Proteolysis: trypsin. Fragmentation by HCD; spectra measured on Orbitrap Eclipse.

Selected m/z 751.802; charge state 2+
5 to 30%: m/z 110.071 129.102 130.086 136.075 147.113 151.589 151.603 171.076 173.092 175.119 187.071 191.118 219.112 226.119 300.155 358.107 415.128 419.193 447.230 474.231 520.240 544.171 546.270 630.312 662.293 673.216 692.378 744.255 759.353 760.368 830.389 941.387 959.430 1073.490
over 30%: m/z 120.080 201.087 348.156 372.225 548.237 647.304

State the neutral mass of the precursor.
Applying (m/z − 1.00728) × 2 yields 1501.589 Da.

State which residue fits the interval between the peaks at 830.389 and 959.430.
Observed 129.041, residue mass 129.043, matched to glutamate (E).

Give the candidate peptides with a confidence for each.
[-17.0265]-QDMGEEAEEEPQK
Probability: 0.99
Alternative assignments: none found

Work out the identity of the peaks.
129.10: y1-H2O; 130.09: y1-NH3; 147.11: y1; 358.11: b3; 372.23: y3; 415.13: b4; 544.17: b5; 630.31: y5; 673.22: b6; 744.26: b7; 759.35: y6; 830.39: y7; 959.43: y8